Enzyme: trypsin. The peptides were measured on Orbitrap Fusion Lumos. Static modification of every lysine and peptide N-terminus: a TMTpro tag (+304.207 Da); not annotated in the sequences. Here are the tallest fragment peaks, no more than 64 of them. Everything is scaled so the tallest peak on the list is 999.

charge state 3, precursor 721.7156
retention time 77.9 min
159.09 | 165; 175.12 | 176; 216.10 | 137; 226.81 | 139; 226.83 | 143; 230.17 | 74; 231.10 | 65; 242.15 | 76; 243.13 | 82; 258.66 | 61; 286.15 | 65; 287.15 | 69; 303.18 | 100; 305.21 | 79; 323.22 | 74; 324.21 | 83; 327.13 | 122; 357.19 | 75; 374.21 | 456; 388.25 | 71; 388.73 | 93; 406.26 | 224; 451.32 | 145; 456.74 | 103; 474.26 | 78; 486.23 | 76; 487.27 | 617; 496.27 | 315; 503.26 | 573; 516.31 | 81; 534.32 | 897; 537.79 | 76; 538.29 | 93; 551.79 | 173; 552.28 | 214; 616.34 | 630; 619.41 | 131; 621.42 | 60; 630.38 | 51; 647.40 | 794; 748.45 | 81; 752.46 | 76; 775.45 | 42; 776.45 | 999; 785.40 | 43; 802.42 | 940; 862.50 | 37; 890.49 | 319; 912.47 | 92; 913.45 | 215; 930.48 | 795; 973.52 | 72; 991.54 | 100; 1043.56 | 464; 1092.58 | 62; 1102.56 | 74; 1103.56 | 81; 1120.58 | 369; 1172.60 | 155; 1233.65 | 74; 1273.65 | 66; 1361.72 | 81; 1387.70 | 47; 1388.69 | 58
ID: TQLENTEIQWLEAQR
How sure: firm, 99%
Modifications: only the fixed ones
Calculated monoisotopic mass: 2162.1292 Da
Precursor mass error: -2.0 ppm
Matched intensity: 78%
Cleavages seen: 14 of 14
Order not fixed by the main ion series: none
Annotated peaks: {"imm. W": 159.09, "y1": 175.12, "int NT": 216.10, "int TE": 231.10, "int QL": 242.15, "int LE": 243.13, "y2-NH3": 286.15, "y2": 303.18, "intact tag": 305.21, "y3-NH3": 357.19, "y3": 374.21, "b1": 406.26, "y7-H2O 2+": 456.74, "y4-NH3": 486.23, "y4": 503.26, "b2-H2O": 516.31, "b2": 534.32, "y5": 616.34, "a3": 619.41, "b3-NH3": 630.38, "b3": 647.40, "a4": 748.45, "b4": 776.45, "y6-NH3": 785.40, "y6": 802.42, "a5": 862.50, "b5": 890.49, "y7-H2O": 912.47, "y7-NH3": 913.45, "y7": 930.48, "b6-H2O": 973.52, "b6": 991.54, "y8": 1043.56, "a7": 1092.58, "b7-H2O": 1102.56, "b7-NH3": 1103.56, "b7": 1120.58, "y9": 1172.60, "b8": 1233.65, "y10": 1273.65, "b9": 1361.72, "y11": 1387.70, "y11 13C": 1388.69}